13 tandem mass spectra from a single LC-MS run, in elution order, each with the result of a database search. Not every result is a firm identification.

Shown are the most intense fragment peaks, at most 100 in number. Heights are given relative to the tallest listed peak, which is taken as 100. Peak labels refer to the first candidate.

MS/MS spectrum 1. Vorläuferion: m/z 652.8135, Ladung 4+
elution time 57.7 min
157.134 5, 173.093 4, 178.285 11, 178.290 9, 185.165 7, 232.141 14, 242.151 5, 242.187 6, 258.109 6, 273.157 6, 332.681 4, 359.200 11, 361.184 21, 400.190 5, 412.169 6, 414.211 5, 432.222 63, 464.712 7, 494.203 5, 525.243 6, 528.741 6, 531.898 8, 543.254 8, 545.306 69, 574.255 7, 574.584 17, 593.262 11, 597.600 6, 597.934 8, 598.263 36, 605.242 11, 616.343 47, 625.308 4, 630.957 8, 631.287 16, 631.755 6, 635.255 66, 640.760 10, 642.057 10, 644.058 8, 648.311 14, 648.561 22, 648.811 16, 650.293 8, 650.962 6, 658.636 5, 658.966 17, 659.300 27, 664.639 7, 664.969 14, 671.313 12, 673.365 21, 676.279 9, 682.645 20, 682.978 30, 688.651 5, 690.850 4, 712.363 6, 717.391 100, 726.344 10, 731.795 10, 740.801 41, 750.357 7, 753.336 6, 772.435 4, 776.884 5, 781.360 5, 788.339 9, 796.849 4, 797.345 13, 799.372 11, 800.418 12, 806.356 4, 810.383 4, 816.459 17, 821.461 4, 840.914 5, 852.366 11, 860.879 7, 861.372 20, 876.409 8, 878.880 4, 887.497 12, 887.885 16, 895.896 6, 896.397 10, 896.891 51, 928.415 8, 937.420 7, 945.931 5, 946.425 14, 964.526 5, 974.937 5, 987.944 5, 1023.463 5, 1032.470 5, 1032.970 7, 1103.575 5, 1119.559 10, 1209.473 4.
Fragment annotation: internal-TA 173.093 | y2 232.141 | internal-LQ 242.151 | internal-QE 258.109 | y5++ 273.157 | y7++ 359.200 | y3 361.184 | b6++ 400.190 | b3 414.211 | y4 432.222 | b7++ 464.712 | b4-H2O 525.243 | b8++ 528.741 | b4 543.254 | y5 545.306 | b9++ 605.242 | y6 616.343 | b10-H2O++ 631.755 | b10++ 640.760 | parent-H2O++++ 648.311 | parent-NH3++++ 648.561 | parent-NH3++++ isotope 648.811 | b5 671.313 | b11++ 676.279 | y7 717.391 | b12-H2O++ 731.795 | b12++ 740.801 | y15++ 776.884 | b6-H2O 781.360 | b13-H2O++ 788.339 | b13++ 797.345 | b6 799.372 | y8 816.459 | y16++ 840.914 | b14-H2O++ 852.366 | b14++ 861.372 | y9 887.497 | b15-H2O++ 887.885 | b15++ 896.891 | b7 928.415 | b16-H2O++ 937.420 | b16++ 946.425 | b17-H2O++ 987.944 | b18-H2O++ 1023.463 | b18++ 1032.470 | b18++ isotope 1032.970 | b9 1209.473
Proposed peptide: ERQEQQEQEAAELQAVTAIAEGR, carrying an aluminium ion in place of three protons (+23.958 Da) at an undetermined site
Probability correct: 90%

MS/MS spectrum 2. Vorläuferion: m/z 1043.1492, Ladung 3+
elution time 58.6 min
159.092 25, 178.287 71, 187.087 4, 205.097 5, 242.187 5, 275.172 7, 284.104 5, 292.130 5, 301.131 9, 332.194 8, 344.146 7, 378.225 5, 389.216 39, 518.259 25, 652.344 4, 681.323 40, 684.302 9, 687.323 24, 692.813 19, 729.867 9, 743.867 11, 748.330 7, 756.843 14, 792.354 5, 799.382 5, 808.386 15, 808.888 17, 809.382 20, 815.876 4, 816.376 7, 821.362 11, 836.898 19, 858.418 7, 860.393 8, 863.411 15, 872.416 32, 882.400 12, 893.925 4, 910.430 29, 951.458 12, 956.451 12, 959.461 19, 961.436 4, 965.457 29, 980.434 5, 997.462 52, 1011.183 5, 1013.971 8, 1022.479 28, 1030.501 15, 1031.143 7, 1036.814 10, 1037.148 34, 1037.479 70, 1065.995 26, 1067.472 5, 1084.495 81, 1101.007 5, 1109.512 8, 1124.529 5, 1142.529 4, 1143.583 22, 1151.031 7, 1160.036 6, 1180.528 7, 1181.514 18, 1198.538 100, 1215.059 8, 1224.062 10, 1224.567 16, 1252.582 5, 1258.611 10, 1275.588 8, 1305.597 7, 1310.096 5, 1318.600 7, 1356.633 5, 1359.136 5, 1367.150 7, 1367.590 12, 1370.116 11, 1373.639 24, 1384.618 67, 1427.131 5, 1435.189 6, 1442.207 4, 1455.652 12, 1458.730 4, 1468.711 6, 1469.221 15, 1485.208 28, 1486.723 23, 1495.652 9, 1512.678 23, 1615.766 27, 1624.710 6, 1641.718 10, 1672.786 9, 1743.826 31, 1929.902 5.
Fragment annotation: none
Proposed peptide: no confident match

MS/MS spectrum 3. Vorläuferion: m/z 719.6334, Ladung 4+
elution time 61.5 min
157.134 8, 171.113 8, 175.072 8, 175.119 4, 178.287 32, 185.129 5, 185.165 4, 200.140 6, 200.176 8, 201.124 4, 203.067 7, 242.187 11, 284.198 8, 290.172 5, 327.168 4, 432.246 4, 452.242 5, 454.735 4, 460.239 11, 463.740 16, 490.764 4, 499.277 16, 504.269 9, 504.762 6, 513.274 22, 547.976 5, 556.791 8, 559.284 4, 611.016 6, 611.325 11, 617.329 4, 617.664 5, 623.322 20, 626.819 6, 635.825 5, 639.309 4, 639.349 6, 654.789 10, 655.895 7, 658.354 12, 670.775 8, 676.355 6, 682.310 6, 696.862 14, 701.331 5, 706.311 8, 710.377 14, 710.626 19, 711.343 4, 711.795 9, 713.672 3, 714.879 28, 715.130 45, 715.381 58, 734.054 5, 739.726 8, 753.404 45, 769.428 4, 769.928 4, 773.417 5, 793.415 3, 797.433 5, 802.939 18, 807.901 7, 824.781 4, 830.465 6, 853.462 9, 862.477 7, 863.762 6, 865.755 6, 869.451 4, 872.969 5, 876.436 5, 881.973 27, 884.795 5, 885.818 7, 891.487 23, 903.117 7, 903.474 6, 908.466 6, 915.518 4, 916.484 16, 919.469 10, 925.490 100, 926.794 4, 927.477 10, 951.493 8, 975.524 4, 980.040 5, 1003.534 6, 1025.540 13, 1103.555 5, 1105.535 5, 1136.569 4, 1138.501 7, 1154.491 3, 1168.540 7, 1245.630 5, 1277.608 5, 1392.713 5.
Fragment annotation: a2 175.072 | internal-SL 201.124 | b2 203.067 | y4 432.246 | b9-H2O++ 454.735 | b9++ 463.740 | b10-H2O++ 504.269 | b10-NH3++ 504.762 | b10++ 513.274 | b11++ 556.791 | b5 559.284 | y17+++ 617.329 | y17+++ isotope 617.664 | b13-H2O++ 626.819 | b13++ 635.825 | y11++ 639.349 | b6 658.354 | b14-H2O++ 676.355 | y12++ 696.862 | parent-H2O++++ 714.879 | parent-NH3++++ 715.130 | parent-NH3++++ isotope 715.381 | y21+++ 739.726 | y13++ 753.404 | y14++ 802.939 | y23+++ 824.781 | y15++ 853.462 | y24+++ 862.477 | b8 869.451 | y16-H2O++ 872.969 | y16++ 881.973 | y25+++ 891.487 | b9-H2O 908.466 | y17-H2O++ 916.484 | y17++ 925.490 | y8 951.493 | y19++ 1003.534 | b10 1025.540 | y12 1392.713
Proposed peptide: DSSLRVPNGVSGTVIDVQVFTRDGVEK isolated at M+1
Probability correct: 99%
Calculated mass: 2873.4883 Da
Share of listed intensity explained: 57%
Bond coverage: 16 of 26

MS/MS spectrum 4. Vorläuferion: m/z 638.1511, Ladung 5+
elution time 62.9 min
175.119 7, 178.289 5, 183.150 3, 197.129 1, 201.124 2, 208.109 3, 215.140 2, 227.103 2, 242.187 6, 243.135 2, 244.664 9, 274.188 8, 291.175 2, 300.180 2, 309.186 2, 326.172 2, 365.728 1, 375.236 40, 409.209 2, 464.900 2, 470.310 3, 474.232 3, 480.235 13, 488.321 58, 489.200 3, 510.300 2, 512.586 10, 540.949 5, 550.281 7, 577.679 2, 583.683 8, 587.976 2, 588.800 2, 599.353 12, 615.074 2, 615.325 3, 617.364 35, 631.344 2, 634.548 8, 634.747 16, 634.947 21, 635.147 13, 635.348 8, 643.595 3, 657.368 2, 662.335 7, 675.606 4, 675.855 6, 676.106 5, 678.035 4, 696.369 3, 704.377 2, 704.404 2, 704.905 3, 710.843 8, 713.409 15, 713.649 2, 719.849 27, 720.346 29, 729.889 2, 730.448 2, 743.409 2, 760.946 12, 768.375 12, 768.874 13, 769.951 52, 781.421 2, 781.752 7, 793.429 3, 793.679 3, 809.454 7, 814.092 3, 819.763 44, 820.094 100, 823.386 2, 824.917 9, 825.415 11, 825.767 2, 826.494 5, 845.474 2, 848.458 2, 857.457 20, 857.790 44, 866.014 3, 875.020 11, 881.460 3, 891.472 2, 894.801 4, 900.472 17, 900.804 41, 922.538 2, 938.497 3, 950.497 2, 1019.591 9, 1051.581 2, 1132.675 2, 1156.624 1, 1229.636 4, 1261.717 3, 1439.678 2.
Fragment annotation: y1 175.119 | internal-PV 197.129 | internal-TV 201.124 | b2-H2O 208.109 | internal-LT 215.140 | internal-PE 227.103 | internal-LE 243.135 | y4++ 244.664 | y2 274.188 | y5-H2O++ 300.180 | y5++ 309.186 | internal-PEV 326.172 | y6++ 365.728 | y3 375.236 | y4-H2O 470.310 | b12+++ 480.235 | y4 488.321 | b13+++ 512.586 | b14+++ 550.281 | y15+++ 583.683 | b15+++ 587.976 | b10++ 588.800 | y5-H2O 599.353 | y5 617.364 | parent-H2O^5 634.548 | parent-NH3^5 634.747 | parent-NH3^5 isotope 634.947 | parent-NH3^5 2nd isotope 635.147 | parent-NH3^5 3rd isotope 635.348 | b11++ 662.335 | y12-H2O++ 704.404 | y12-H2O++ isotope 704.905 | b12-H2O++ 710.843 | y12++ 713.409 | b12++ 719.849 | b12++ isotope 720.346 | y6 730.448 | y13-H2O++ 760.946 | b13++ 768.375 | b13++ isotope 768.874 | y13++ 769.951 | b20+++ 781.421 | b21+++ 819.763 | b21+++ isotope 820.094 | b7-NH3 823.386 | b14++ 824.917 | b14++ isotope 825.415 | y14++ 826.494 | y7 845.474 | b22+++ 857.457 | b22+++ isotope 857.790 | y15-H2O++ 866.014 | y15++ 875.020 | b15++ 881.460 | b23+++ 900.472 | b23+++ isotope 900.804 | b8-H2O 950.497 | y10 1156.624
Proposed peptide: QPEVKEEKPE[Dehydrated]FDPILLRPVDDLELTVR
Probability correct: 60%
Other candidates: QPE[Dehydrated]VKEEKPEFDPILLRPVDDLELTVR (confidence 10%); QPEVKE[Dehydrated]EKPEFDPILLRPVDDLELTVR (confidence 10%); QPEVKEE[Dehydrated]KPEFDPILLRPVDDLELTVR (confidence 10%)

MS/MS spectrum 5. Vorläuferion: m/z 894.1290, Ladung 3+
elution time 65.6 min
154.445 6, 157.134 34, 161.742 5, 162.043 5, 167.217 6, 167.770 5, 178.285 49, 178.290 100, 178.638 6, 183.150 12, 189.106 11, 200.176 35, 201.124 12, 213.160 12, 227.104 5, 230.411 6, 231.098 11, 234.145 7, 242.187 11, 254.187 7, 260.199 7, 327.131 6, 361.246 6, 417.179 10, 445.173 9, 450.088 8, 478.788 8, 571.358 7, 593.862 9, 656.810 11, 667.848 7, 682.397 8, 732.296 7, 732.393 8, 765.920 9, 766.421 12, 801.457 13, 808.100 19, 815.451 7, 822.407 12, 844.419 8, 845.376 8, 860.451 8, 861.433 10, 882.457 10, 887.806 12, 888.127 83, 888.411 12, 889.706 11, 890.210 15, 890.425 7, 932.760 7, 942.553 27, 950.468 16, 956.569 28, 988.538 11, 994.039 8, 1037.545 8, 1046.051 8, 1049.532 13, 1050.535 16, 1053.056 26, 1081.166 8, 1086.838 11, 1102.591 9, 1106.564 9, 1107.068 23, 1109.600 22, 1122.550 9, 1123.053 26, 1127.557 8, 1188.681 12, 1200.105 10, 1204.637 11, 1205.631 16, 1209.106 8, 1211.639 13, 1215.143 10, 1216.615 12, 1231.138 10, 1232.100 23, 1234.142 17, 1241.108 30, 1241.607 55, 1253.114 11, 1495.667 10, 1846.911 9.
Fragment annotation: a2 231.098 | y2-H2O 242.187 | y2 260.199 | y3 361.246 | b4-H2O 445.173 | y8++ 478.788 | y21+++ 808.100 | parent-H2O+++ 888.127 | y8 956.569 | y17++ 988.538 | y18++ 1053.056 | y19++ 1109.600 | y21++ 1211.639 | b13 1495.667
Proposed peptide: EEGFIEDFKVEGDTKPELE[Methyl]LTLK
Probability correct: 20%
Other candidates: EEGFIEDFKVEGDTKPE[Methyl]LELTLK (confidence 20%)

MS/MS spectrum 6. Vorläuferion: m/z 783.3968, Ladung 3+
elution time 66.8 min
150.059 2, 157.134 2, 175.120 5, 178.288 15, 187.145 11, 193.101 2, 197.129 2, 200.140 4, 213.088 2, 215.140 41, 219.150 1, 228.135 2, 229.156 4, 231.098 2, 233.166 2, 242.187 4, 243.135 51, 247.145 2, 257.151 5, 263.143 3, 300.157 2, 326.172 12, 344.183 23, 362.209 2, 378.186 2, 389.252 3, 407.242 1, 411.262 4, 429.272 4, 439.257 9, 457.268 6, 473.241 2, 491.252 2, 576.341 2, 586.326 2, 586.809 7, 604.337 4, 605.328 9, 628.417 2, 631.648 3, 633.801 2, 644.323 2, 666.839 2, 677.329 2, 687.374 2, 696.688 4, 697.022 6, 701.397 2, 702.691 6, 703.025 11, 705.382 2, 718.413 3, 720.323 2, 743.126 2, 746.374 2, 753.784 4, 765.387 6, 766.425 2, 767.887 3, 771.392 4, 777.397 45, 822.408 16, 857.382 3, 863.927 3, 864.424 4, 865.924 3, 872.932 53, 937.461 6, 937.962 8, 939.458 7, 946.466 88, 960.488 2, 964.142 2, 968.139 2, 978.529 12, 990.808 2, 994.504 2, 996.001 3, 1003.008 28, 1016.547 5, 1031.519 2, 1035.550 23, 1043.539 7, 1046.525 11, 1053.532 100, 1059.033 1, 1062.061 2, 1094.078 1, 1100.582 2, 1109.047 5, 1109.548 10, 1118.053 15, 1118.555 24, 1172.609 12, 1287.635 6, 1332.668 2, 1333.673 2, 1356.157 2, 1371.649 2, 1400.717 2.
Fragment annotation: none
Proposed peptide: unassigned

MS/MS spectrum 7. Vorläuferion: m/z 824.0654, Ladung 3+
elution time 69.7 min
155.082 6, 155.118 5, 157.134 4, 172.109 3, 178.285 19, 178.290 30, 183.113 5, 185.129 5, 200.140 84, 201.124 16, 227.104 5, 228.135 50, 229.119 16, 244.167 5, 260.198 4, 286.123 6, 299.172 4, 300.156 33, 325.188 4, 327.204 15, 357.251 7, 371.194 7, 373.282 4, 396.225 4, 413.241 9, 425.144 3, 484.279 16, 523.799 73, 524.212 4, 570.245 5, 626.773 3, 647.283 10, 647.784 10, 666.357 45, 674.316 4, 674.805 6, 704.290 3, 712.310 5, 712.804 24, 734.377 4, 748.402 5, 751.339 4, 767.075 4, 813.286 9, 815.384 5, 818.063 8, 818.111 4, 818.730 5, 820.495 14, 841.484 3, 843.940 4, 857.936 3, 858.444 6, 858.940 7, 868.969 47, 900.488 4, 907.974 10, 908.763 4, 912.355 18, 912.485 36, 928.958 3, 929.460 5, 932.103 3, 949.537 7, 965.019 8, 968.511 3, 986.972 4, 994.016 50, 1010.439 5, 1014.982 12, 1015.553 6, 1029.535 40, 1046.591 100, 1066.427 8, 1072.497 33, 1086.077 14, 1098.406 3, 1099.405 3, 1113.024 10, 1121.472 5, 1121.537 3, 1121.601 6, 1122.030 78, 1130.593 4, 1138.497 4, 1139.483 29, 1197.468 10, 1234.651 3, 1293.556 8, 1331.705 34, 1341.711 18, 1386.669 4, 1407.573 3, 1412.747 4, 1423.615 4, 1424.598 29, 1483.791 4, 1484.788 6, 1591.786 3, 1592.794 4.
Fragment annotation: internal-PG 155.082 | a2 200.140 | internal-EP 227.104 | b2 228.135 | y2 260.198 | internal-PGM 286.123 | b3 327.204 | y3 373.282 | internal-DGN[Deamidated]H 425.144 | y9++ 523.799 | b10++ 570.245 | b12++ 647.283 | b12++ isotope 647.784 | y12++ 666.357 | internal-PESFNV 674.316 | b13-NH3++ 704.290 | b13++ 712.804 | b7 751.339 | parent-H2O+++ 818.063 | y7 820.495 | y16++ 928.958 | y16++ isotope 929.460 | y8 949.537 | b9 1010.439 | y18++ 1014.982 | y9 1046.591 | y19++ 1072.497 | y20-H2O++ 1113.024 | b10-H2O 1121.472 | y20++ 1122.030 | b10 1139.483 | y11 1234.651 | b12 1293.556 | y12 1331.705 | b13-NH3 1407.573 | b13 1424.598 | y14 1591.786 | y14 isotope 1592.794
Proposed peptide: NIVDGN[Deamidated]HQMEPGMPESFNVLLK
Probability correct: 95%
Calculated mass: 2469.1668 Da
Share of listed intensity explained: 56%
Bond coverage: 15 of 21

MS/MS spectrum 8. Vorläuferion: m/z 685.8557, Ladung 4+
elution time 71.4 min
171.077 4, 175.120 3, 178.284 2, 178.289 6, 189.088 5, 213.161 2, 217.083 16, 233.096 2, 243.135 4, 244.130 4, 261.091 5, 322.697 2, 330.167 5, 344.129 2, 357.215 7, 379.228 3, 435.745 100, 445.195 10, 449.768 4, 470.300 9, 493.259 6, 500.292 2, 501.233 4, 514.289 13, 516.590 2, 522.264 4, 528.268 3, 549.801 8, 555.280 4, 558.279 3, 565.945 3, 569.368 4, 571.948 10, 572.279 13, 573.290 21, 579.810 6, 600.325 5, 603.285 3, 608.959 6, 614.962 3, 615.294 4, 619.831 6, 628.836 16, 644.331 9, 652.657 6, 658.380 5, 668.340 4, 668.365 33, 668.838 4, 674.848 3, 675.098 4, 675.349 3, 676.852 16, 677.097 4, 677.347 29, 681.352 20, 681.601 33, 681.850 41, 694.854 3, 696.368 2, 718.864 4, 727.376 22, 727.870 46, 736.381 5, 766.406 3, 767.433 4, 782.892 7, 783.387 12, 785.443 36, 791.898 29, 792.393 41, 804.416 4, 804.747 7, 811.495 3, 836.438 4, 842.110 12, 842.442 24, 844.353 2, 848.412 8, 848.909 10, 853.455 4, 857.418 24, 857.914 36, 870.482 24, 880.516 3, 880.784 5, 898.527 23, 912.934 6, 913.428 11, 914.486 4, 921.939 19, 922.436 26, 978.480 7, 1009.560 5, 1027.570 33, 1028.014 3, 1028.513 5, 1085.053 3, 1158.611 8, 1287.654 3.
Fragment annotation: none
Proposed peptide: unknown

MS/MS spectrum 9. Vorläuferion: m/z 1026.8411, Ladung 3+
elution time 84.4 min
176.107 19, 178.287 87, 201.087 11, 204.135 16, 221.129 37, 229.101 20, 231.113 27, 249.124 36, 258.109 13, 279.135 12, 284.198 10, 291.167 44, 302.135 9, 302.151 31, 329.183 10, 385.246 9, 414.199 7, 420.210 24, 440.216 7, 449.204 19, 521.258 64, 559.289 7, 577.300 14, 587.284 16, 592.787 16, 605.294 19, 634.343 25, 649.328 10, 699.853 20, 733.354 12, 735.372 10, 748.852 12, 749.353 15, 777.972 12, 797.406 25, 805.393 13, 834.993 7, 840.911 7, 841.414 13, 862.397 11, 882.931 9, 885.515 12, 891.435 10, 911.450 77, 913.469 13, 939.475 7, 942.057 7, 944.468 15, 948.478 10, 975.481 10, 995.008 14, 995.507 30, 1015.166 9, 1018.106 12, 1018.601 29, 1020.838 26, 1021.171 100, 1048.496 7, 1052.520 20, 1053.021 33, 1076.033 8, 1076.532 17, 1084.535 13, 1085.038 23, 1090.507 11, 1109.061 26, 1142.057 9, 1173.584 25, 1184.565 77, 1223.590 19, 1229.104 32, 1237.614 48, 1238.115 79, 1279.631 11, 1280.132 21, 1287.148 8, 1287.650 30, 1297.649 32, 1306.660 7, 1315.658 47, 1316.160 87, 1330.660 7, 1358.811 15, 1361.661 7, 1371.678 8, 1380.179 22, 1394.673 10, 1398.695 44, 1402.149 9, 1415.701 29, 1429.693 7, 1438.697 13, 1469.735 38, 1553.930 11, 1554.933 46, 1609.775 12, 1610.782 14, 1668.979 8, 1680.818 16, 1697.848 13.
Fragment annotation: b9-H2O 913.469 | parent-NH3+++ 1020.838 | parent-NH3+++ isotope 1021.171 | b11-H2O 1084.535 | y21-NH3++ 1229.104 | y21++ 1237.614 | y21++ isotope 1238.115
Proposed peptide: C[Carbamidomethyl]GAPAFLITNGQC[Carbamidomethyl]IHSMRRFGSAEQLR isolated at M+1
Probability correct: 25%
Other candidates: GPQAALAQISDLDAN[Deamidated]SEVVSEAVTAYKAMQ (confidence 5%)

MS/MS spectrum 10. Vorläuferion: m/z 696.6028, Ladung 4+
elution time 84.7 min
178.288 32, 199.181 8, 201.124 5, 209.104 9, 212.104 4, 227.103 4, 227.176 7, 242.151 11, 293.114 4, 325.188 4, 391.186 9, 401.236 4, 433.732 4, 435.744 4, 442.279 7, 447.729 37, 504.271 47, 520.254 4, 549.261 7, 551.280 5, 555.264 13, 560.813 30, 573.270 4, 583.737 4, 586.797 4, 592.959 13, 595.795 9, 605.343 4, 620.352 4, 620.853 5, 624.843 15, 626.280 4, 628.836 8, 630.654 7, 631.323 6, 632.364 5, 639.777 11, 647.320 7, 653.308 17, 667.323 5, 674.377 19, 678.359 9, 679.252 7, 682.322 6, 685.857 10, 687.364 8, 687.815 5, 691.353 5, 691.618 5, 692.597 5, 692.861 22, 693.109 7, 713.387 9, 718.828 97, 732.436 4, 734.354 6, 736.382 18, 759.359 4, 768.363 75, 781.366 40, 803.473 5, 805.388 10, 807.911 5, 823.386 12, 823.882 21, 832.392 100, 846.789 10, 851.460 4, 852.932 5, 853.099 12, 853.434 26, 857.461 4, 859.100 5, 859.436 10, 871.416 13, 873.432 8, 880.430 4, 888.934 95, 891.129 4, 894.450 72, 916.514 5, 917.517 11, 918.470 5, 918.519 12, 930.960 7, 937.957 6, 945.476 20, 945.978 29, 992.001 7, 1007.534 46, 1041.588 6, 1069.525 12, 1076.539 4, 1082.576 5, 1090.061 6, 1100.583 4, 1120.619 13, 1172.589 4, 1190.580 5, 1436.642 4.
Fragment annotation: internal-IL-CO 199.181 | b2 209.104 | internal-IL 227.176 | internal-LQ 242.151 | b7++ 391.186 | b8++ 447.729 | b9++ 504.271 | b5 520.254 | y15+++ 555.264 | b10++ 560.813 | internal-PDVFN 573.270 | y16+++ 592.959 | y11++ 595.795 | b11++ 624.843 | y17+++ 630.654 | y12++ 653.308 | b6 667.323 | b12++ 674.377 | y13++ 718.828 | y14-H2O++ 759.359 | y14++ 768.363 | b7 781.366 | y7 805.388 | y15-H2O++ 823.386 | y15-NH3++ 823.882 | y15++ 832.392 | y23+++ 859.100 | y23+++ isotope 859.436 | y16++ 888.934 | b8 894.450 | y8 918.470 | y17++ 945.476 | y17++ isotope 945.978 | b9 1007.534 | y10 1076.539 | b10 1120.619 | y11 1190.580 | y13 1436.642
Proposed peptide: AHPDVFNILLQVMDNGTLTDNN[Deamidated]GRK
Probability correct: 70%
Other candidates: AHPDVFNILLQVMDNGTLTDN[Deamidated]NGRK (confidence 25%)

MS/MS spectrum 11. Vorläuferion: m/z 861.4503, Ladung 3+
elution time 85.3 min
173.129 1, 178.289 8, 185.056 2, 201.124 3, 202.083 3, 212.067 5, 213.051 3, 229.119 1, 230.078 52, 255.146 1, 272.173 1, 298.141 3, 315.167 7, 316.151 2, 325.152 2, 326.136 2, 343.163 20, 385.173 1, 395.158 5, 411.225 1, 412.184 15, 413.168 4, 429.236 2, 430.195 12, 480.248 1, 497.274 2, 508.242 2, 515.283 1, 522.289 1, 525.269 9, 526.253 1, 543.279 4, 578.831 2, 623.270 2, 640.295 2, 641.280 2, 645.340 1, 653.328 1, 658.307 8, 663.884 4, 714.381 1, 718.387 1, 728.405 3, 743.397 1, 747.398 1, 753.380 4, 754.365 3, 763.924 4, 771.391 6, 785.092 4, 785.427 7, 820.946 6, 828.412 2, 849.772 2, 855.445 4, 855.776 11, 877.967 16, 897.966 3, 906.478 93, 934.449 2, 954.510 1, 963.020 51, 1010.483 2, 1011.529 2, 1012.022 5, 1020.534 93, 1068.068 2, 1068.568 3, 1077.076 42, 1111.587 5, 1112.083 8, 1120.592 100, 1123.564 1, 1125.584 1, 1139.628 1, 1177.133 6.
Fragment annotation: none
Proposed peptide: unassigned

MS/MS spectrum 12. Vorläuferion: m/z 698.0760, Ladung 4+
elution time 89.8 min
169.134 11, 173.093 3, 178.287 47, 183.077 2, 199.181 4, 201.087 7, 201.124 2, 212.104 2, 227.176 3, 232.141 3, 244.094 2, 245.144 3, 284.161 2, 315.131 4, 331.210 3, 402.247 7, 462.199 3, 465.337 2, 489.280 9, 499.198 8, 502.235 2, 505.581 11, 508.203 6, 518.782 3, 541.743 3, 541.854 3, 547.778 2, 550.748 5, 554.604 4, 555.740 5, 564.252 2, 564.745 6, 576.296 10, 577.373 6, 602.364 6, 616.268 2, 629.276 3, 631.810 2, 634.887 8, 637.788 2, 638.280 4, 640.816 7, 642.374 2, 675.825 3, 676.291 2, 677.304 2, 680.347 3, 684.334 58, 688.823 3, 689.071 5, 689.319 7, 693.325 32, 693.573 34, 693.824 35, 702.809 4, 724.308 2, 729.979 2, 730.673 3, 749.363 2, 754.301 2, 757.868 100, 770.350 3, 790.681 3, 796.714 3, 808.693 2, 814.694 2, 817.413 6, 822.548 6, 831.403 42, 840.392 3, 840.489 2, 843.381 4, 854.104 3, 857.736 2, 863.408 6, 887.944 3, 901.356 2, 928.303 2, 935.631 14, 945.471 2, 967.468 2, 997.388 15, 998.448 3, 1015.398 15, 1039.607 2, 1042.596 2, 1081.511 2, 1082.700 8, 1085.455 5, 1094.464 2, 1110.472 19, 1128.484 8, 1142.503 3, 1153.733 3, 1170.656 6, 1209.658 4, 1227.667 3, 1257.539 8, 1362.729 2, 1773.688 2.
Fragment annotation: a2 173.093 | b2-H2O 183.077 | b2 201.087 | internal-SL 201.124 | y2 232.141 | y5++ 245.144 | y3 331.210 | y4 402.247 | y5 489.280 | y13+++ 505.581 | y9++ 518.782 | y14+++ 554.604 | y10++ 576.296 | y6 602.364 | y11-H2O++ 631.810 | y11++ 640.816 | y12-NH3++ 675.825 | y12++ 684.334 | parent-H2O++++ 693.573 | parent-H2O++++ isotope 693.824 | y13++ 757.868 | y14++ 831.403 | y15++ 887.944 | b8 901.356 | b9-H2O 997.388 | b9 1015.398 | b18-H2O++ 1085.455 | b18++ 1094.464 | b10-H2O 1110.472 | b10 1128.484 | b11-H2O 1257.539
Proposed peptide: EAAESLFENLFFSEDRYDLSAVGR, carrying an aluminium ion in place of three protons (+23.958 Da) at an undetermined site
Probability correct: 90%

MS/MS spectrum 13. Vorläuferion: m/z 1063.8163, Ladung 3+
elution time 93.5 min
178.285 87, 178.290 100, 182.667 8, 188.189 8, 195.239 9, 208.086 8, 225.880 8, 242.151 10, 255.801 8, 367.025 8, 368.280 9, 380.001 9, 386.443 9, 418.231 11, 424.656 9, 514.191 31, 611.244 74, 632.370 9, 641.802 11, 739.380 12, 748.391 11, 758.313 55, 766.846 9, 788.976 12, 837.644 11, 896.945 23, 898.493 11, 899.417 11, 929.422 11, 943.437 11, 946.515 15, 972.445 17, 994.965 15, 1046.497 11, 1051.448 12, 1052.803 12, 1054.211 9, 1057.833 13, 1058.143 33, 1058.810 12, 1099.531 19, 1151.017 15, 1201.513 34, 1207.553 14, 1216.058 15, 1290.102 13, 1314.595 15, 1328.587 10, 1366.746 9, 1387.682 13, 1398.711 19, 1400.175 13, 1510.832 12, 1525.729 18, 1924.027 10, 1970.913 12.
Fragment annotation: b2 242.151 | y4 514.191 | y5 611.244 | y6 758.313 | b7 899.417 | y8 972.445 | b9 1099.531 | b19-NH3++ 1151.017 | y10 1201.513 | b20-NH3++ 1207.553 | b20++ 1216.058 | y11 1314.595
Proposed peptide: IQEMHM[Oxidation]LTVNC[Carbamidomethyl]LC[Carbamidomethyl]DLIDNTLFPHQDD isolated at M+1
Probability correct: 50%
Other candidates: IQEM[Oxidation]HMLTVNC[Carbamidomethyl]LC[Carbamidomethyl]DLIDNTLFPHQDD isolated at M+1 (confidence 40%)

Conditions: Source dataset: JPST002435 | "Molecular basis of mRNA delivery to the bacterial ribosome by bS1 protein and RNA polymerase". Sample source (organism): Escherichia coli. Experimental condition: fraction: peptide SEC fraction 7. The enzyme used for digestion was trypsin. The measurements used Orbitrap Fusion Lumos as the mass spectrometer and HCD for fragmentation.